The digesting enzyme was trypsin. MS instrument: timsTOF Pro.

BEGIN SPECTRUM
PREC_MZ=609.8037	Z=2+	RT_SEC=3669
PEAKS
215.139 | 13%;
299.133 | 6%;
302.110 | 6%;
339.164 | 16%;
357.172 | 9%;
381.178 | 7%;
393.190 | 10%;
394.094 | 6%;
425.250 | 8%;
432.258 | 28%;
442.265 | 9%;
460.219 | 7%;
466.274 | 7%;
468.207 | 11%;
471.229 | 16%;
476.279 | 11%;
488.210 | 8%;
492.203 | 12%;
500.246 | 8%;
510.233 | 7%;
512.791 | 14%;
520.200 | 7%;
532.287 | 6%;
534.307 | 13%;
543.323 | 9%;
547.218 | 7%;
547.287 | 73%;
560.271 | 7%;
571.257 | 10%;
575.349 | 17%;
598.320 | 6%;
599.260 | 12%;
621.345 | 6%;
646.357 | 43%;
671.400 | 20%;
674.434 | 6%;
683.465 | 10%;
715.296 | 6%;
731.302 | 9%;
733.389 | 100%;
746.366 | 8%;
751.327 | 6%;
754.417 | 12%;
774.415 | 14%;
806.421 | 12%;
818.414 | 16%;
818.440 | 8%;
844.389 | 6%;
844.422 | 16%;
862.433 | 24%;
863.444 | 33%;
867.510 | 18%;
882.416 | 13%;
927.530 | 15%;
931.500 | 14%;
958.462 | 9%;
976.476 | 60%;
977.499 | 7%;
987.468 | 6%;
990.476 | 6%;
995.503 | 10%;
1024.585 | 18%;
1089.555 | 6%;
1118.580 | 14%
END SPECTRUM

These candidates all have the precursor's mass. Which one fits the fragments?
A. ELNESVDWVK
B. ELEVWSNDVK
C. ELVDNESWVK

A
Matched b and y ions per candidate: 8 for A, 2 for B and 3 for C.

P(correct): 99%
Assignments:
733.389: y6
547.287: y4
976.476: y8
646.357: y5
432.258: y3
862.433: y7
339.164: b3-H2O
844.422: y7-H2O
215.139: a2
468.207: b4-H2O
958.462: y8-H2O
357.172: b3
488.210: internal SVDW
1089.555: y9